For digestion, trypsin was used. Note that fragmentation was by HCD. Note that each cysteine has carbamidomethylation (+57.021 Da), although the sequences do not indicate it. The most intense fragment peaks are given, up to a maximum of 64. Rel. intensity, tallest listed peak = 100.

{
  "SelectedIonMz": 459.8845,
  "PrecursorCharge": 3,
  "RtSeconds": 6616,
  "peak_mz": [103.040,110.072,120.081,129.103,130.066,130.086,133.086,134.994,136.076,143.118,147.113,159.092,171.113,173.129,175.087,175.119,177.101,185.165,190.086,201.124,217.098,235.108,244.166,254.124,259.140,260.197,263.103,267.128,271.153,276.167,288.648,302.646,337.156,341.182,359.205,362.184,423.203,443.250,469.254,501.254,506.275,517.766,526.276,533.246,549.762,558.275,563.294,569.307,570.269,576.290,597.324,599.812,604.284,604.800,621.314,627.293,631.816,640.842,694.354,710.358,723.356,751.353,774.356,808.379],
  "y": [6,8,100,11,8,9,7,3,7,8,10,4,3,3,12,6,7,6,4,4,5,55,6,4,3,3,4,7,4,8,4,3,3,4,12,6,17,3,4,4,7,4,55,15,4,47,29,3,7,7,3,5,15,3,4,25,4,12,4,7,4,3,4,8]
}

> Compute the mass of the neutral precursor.
1376.632 Da, the result of (m/z minus 1.00728) times 3.

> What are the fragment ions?
175.119 -> y1 +R, 276.167 -> y2 +T, 423.203 -> y3 +M[Oxidation], 570.269 -> y4 +F, 627.293 -> y5 +G, 774.356 -> y6 +F, 501.254 -> y8++ +RA, 558.275 -> y9++ +N, 631.816 -> y10++ +F, 263.103 -> b2 +DF, 533.246 -> b4 +NR, 267.128 -> b4++, 604.284 -> b5 +A, 302.646 -> b5++, 751.353 -> b6 +F, 808.379 -> b7 +G, 259.140 -> y2-NH3, 359.205 -> y3-CH4SO, 506.275 -> y4-CH4SO, 563.294 -> y5-CH4SO, 710.358 -> y6-CH4SO, 469.254 -> y8-CH4SO++, 526.276 -> y9-CH4SO++, 549.762 -> y9-NH3++, 599.812 -> y10-CH4SO++, 235.108 -> a2, 576.290 -> a5, 723.356 -> a6, 271.153 -> int NR, 120.081 -> imm F

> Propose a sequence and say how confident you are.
{"DFNRAFGFM[Oxidation]TR": "99%"}